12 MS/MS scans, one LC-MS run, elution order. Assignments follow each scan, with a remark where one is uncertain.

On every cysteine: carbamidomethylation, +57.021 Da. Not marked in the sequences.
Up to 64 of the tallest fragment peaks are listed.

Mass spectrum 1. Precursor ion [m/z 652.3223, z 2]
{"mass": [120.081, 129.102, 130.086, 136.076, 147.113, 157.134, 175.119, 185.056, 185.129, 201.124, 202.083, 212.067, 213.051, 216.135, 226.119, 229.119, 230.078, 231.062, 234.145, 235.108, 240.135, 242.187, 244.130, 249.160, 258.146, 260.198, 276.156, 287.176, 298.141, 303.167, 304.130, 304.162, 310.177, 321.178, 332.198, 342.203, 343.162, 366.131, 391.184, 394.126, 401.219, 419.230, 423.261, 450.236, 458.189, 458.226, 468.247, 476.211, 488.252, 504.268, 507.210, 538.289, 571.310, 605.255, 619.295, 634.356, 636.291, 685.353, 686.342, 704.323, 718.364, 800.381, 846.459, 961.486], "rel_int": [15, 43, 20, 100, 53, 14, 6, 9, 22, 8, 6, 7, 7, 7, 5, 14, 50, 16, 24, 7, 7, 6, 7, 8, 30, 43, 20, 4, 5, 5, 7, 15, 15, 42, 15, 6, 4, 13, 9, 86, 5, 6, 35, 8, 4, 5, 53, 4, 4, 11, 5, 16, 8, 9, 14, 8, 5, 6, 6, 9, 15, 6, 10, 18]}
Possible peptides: {"NN[+0.9840]IDKVDIDEK": "50%", "N[+0.9840]NIDKVDIDEK": "50%"}
The peaks do not settle the modification site.
From protein: Lipoprotein (HMPREF0397_0888, D5RCF3)
Matched peaks under the best match:
147.11,y1
230.08,b2
129.10,y1-H2O
258.15,y2-H2O
276.16,y2
130.09,y1-NH3
961.49,y8
718.36,y6
619.30,y5
504.27,y4
846.46,y7
391.18,y3
213.05,b2-NH3
212.07,b2-H2O
202.08,a2
685.35,b6
800.38,b7
458.23,DKVD internal
458.19,b4
343.16,b3

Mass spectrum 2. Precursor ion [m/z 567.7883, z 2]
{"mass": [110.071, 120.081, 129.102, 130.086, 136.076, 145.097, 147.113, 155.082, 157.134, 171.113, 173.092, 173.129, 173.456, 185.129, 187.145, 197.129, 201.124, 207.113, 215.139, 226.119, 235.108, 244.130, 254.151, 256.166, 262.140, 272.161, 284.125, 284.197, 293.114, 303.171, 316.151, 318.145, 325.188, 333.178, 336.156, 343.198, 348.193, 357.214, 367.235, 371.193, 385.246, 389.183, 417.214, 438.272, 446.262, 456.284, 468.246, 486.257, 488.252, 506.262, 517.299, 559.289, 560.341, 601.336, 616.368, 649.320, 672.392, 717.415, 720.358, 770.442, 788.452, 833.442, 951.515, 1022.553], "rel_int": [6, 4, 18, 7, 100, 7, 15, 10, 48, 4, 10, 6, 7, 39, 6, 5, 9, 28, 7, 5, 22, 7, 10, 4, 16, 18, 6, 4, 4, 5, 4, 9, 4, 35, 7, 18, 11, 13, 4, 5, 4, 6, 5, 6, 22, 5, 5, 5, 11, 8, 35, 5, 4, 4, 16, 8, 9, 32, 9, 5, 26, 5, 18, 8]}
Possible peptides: {"ATELAYEIN[-17.0265]K": "75%"}
Matched peaks:
136.08,immonium Y
129.10,y1-H2O
147.11,y1
357.21,y3
348.19,LAY internal
173.09,b2
155.08,b2-H2O
720.36,y6
649.32,b6
145.10,a2
130.09,y1-NH3
244.13,y2
284.13,b3-H2O
468.25,b5-H2O
833.44,y7
226.12,y2-H2O
486.26,b5

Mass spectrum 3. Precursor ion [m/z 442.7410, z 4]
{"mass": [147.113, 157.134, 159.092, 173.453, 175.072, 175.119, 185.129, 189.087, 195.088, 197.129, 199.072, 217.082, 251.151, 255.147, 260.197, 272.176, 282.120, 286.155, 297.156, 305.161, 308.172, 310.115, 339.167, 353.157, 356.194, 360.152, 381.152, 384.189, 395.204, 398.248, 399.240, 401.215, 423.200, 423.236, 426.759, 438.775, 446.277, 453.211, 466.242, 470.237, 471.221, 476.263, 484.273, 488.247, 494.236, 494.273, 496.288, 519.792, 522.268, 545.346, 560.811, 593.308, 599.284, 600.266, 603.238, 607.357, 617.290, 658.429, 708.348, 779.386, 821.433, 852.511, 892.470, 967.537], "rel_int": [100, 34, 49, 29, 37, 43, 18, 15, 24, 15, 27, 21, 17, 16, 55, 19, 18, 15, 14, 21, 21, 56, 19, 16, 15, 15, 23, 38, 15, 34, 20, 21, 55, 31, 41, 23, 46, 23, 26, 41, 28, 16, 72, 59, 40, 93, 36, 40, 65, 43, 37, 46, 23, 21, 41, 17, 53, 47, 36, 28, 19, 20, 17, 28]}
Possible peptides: {"KTGNSELAN[+0.9840]GHLVWLK": "90%"}
Calculated mass: 1766.9315 Da | Precursor mass error: +1.9 ppm | Intensity explained: 58% | From protein: Outer membrane autotransporter barrel domain protein (HMPREF0397_1639, D5REK4)
Matched peaks:
147.11,y1
484.27,y8++
488.25,b5
310.12,N[+0.9840]GH internal
423.20,N[+0.9840]GHL internal
260.20,y2
617.29,b6
159.09,immonium W
658.43,y5
446.28,y3
545.35,y4
426.76,y7++
470.24,b5-H2O
519.79,y9++
384.19,b4-NH3
157.13,LA-CO internal
398.25,y6++
471.22,b5-NH3
967.54,y8
199.07,SE-H2O internal
195.09,GH internal
599.28,b6-H2O
381.15,AN[+0.9840]GH internal
401.22,b4
217.08,SE internal
308.17,GHL internal
600.27,b6-NH3
852.51,y7
399.24,LVW internal
185.13,LA internal
251.15,HL internal
189.09,SE-CO internal
286.16,VW internal
360.15,TGNS internal

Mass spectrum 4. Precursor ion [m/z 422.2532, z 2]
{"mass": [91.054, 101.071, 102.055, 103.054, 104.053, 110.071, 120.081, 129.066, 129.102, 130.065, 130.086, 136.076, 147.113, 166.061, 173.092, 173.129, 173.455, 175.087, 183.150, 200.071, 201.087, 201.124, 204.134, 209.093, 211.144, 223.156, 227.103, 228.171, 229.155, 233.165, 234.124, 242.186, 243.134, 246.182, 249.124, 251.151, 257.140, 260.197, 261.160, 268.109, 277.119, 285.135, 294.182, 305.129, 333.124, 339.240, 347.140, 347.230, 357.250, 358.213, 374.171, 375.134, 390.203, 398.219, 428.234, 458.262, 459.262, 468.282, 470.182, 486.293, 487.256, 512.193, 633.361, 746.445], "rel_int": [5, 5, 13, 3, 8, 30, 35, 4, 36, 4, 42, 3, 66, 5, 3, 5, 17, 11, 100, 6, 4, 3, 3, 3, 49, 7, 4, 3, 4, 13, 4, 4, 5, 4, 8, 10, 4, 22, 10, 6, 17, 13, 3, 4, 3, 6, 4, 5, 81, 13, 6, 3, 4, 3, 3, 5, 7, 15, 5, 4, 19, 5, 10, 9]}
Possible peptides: {"PLFEPLK": "99%"}
Calculated mass: 842.4902 Da | Precursor mass error: +2.0 ppm | Intensity explained: 73% | From protein: R-phenyllactate dehydratase, medium subunit (fldB, D5RC20)
Matched peaks:
183.15,a2
357.25,y3
147.11,y1
211.14,b2
130.09,y1-NH3
129.10,y1-H2O
120.08,immonium F
260.20,y2
487.26,b4
277.12,FE internal
468.28,y4-H2O
358.21,b3
102.06,immonium E
233.17,LF-CO internal
261.16,LF internal
633.36,y5
746.45,y6
249.12,FE-CO internal
459.26,a4
374.17,FEP internal
339.24,y3-H2O
486.29,y4
227.10,EP internal
242.19,y2-H2O
390.20,LFE internal
209.09,EP-H2O internal

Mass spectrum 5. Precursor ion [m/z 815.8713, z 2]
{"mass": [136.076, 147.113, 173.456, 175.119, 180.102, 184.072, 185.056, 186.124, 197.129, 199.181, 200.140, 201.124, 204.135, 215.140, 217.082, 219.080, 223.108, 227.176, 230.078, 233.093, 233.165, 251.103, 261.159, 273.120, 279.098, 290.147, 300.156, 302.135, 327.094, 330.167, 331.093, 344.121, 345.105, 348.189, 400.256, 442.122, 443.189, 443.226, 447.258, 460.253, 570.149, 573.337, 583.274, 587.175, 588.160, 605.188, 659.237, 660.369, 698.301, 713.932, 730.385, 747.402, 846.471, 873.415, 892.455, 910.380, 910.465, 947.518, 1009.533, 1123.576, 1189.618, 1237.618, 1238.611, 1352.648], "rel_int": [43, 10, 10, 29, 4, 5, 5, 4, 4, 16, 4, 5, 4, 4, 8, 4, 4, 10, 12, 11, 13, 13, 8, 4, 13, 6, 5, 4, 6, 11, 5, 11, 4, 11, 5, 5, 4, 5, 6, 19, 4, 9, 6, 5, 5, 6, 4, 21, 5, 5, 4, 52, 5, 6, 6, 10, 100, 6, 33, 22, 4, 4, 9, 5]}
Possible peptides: {"YDN[+0.9840]NNVYSSLGLDR": "60%", "YDNN[+0.9840]NVYSSLGLDR": "35%"}
The peaks do not settle the modification site.
From protein: Organic solvent tolerance protein OstA (HMPREF0397_0253, D5RAL8)
Matched peaks under the best match:
910.47,y8
747.40,y7
136.08,immonium Y
1009.53,y9
175.12,y1
1123.58,y10
660.37,y6
460.25,y4
251.10,a2
279.10,b2
230.08,N[+0.9840]N internal
344.12,N[+0.9840]NN internal
573.34,y5
892.46,y8-H2O
605.19,b5-NH3
290.15,y2
443.23,y4-NH3
1352.65,y12
201.12,SL internal
273.12,y2-NH3
1237.62,y11
443.19,N[+0.9840]NNV internal
345.11,DN[+0.9840]N internal

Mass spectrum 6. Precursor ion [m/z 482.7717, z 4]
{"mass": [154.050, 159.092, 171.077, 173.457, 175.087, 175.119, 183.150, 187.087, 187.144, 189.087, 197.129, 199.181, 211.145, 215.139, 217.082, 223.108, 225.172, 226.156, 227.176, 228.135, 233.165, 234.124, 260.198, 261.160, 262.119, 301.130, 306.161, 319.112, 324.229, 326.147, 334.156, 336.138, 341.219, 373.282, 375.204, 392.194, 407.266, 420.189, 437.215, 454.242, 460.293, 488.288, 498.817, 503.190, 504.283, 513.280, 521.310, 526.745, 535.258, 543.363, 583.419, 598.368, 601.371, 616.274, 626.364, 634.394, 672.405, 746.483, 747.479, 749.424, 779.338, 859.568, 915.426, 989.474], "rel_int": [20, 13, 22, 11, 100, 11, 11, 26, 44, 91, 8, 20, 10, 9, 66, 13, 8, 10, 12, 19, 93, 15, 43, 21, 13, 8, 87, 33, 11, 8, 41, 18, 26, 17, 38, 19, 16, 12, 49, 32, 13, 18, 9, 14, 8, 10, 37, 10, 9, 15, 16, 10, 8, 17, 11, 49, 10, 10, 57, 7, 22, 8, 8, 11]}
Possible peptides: {"KPNNLN[+0.9840]SYHLYPILLK": "95%"}
Calculated mass: 1927.0567 Da | Precursor mass error: +0.5 ppm | Intensity explained: 17% | From protein: UDP-4-keto-6-deoxy-N-acetylglucosamine 4-aminotransferase (pseC, D5RFF7)
Matched peaks:
437.22,b4-NH3
187.14,y3++
260.20,y2
454.24,b4
373.28,y3
583.42,y5
746.48,y6
226.16,b2
526.75,b9-NH3++
535.26,b9++
498.82,y8++
859.57,y7
915.43,b8-NH3

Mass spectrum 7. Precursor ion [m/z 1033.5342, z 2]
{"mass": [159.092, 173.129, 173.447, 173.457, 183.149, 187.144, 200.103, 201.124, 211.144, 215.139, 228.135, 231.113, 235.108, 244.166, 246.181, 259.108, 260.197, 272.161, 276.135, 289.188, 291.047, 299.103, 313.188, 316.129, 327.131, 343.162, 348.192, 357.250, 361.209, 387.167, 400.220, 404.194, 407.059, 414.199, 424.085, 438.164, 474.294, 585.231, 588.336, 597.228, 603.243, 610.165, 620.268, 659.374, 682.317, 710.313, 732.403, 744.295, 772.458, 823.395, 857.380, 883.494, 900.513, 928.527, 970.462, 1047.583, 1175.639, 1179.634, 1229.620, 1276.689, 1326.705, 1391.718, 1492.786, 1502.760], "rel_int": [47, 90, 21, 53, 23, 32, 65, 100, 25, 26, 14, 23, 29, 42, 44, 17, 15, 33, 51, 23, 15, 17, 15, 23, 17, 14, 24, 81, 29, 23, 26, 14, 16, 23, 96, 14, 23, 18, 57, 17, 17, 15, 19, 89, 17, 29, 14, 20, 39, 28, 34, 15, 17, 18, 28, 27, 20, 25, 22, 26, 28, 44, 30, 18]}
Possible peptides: {"SLAQFQN[+0.9840]TQFQIANLDVK": "99%"}
Calculated mass: 2065.0480 Da | Precursor mass error: +2.8 ppm | Intensity explained: 41% | From protein: Acyl-CoA dehydrogenase, C-terminal domain protein (bcd2, D5RDU9)
Matched peaks:
201.12,b2
173.13,a2
659.37,y6
588.34,y5
1391.72,y12
246.18,y2
244.17,a3
772.46,y7
272.16,b3
361.21,y3
1047.58,y9
1276.69,y11
400.22,b4
474.29,y4
414.20,ANLD internal
1175.64,y10
1502.76,y13-NH3
900.51,y8
883.49,y8-NH3
313.19,LAQ internal
343.16,NLD internal
404.19,QFQ internal

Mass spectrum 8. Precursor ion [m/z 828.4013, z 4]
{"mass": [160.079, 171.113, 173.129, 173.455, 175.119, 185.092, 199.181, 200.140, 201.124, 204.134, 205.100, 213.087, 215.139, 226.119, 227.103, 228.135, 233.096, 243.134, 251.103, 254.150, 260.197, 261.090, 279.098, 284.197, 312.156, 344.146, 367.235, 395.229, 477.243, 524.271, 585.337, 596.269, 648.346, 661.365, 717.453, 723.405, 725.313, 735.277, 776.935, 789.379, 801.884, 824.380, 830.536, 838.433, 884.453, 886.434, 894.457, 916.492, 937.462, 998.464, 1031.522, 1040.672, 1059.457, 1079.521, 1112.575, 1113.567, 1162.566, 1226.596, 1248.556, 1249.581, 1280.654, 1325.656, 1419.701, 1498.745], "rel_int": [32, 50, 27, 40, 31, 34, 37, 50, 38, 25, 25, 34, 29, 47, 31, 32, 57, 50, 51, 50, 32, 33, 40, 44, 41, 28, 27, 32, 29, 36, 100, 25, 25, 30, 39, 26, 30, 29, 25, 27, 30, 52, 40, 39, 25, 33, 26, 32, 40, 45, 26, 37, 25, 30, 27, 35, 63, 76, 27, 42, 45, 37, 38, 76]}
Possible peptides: {"VATVGFIAHMDTADFNAEGISPQIVENYDGK via the M+1 peak": "90%"}
Calculated mass: 3308.5660 Da | Intensity explained: 19% | From protein: Peptidase T (pepT, P58794)
Matched peaks:
1162.57,y10
824.38,y7
254.15,b3-H2O
171.11,b2
998.46,y18++
937.46,y8
1419.70,y13
725.31,y6
801.88,y15-NH3++
204.13,y2
596.27,y5

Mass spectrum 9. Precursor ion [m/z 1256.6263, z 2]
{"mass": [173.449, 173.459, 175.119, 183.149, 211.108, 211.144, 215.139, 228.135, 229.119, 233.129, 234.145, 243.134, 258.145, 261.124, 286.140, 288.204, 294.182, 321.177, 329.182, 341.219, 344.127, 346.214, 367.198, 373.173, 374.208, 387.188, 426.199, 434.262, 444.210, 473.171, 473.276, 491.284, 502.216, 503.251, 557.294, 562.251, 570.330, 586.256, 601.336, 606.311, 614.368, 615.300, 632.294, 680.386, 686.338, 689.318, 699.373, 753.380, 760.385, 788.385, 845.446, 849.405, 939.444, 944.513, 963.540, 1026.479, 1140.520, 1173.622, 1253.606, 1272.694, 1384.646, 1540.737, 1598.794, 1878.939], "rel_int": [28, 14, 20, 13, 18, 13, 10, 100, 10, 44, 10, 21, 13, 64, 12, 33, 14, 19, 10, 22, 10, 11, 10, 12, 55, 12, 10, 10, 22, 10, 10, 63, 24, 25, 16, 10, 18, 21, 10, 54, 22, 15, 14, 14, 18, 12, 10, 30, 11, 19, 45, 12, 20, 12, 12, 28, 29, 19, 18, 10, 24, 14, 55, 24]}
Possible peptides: {"VQLPYIEEGVMINSGEFN[+0.9840]GLSSK": "99%"}
Calculated mass: 2511.2203 Da | Precursor mass error: +7.1 ppm | Intensity explained: 46% | From protein: Leucine--tRNA ligase (leuS, Q8RIQ3)
Matched peaks:
228.14,b2
491.28,y5
374.21,LPY internal
606.31,y6
753.38,y7
1140.52,y11
1026.48,y10
503.25,PYIE internal
1384.65,y13
341.22,b3
939.44,y9
321.18,y3
1253.61,y12
211.11,b2-NH3
1540.74,y15
632.29,PYIEE internal
258.15,GLS internal
373.17,N[+0.9840]GLS internal
286.14,EGV internal
689.32,PYIEEG internal
434.26,y4
473.28,y5-H2O
562.25,y11-NH3++
234.15,y2
601.34,b5

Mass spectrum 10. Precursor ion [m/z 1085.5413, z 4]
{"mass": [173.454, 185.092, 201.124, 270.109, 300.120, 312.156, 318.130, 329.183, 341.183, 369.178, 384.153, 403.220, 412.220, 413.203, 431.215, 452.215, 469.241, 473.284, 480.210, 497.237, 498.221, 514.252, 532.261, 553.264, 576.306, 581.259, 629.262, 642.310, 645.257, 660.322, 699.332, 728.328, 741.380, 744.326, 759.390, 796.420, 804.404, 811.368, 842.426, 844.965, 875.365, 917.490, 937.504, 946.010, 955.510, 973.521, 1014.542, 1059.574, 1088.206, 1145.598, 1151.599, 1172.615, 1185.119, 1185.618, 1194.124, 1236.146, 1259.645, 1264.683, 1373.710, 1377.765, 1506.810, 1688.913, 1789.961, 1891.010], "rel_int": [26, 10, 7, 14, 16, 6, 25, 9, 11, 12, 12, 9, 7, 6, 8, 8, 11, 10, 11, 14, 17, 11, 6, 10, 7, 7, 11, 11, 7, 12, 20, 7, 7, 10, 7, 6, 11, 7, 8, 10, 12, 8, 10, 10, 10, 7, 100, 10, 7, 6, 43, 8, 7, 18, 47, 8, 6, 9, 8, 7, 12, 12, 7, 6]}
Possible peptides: unassigned

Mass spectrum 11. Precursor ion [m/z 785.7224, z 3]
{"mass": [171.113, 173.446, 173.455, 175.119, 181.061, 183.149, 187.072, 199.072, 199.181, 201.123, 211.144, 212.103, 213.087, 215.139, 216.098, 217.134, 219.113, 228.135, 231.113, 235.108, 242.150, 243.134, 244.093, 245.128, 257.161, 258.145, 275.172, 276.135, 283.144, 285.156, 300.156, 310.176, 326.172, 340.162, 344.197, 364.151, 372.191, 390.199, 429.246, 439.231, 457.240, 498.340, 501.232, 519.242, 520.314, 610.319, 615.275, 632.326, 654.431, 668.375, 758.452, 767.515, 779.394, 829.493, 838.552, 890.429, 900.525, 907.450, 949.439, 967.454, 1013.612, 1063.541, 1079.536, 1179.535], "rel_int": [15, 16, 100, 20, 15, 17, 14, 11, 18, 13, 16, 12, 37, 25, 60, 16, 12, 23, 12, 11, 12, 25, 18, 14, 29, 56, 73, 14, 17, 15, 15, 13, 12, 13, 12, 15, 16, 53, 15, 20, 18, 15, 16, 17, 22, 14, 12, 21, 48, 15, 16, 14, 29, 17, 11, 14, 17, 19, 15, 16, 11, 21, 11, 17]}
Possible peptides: {"AGATGVFTDFPDLGVQFLEN[+0.9840]QK": "90%"}
Calculated mass: 2354.1430 Da | Precursor mass error: +1.0 ppm | Intensity explained: 41% | From protein: glycerophosphodiester phosphodiesterase (glpQ, D5REY0)
Matched peaks:
275.17,y2
258.15,y2-NH3
390.20,y3
779.39,y6
257.16,y2-H2O
632.33,y5
1063.54,y9
439.23,b6-H2O
907.45,y7
457.24,b6
519.24,y4
1179.54,b12
283.14,b4-H2O
967.45,b10
372.19,y3-H2O
501.23,y4-H2O
364.15,FTD internal
949.44,b10-H2O
285.16,GVQ internal
429.25,a6
610.32,PDLGVQ internal
890.43,y7-NH3
340.16,b5-H2O
326.17,PDL internal

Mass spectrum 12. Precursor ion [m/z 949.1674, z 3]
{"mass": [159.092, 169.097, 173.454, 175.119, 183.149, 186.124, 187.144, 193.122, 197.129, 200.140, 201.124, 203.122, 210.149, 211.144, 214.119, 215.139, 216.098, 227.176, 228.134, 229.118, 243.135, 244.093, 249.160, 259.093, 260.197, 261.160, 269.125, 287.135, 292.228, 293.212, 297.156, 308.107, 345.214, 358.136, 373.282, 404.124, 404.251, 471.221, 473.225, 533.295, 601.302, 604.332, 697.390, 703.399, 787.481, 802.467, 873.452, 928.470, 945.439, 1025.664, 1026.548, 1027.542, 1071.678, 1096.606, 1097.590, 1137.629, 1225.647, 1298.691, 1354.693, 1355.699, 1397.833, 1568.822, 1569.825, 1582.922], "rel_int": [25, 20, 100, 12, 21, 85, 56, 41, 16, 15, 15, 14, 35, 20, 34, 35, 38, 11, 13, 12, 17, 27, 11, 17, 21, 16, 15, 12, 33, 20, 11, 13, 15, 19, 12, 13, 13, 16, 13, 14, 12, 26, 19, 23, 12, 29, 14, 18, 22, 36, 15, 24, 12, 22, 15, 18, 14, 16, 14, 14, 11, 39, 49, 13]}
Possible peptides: no confident match

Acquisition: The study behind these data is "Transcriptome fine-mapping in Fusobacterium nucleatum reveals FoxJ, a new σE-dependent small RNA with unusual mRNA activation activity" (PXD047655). Species sampled: Fusobacterium nucleatum subsp. nucleatum ATCC 23726. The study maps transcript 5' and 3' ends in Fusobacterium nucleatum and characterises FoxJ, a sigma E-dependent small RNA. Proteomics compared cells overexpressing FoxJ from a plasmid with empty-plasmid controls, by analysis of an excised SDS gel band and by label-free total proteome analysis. Sample details: strain: ATCC 23726; material: cells; genome: NZ_CP028109.1. The proteins were cleaved with trypsin. Peptides were fragmented with HCD and the spectra were recorded on Orbitrap Fusion.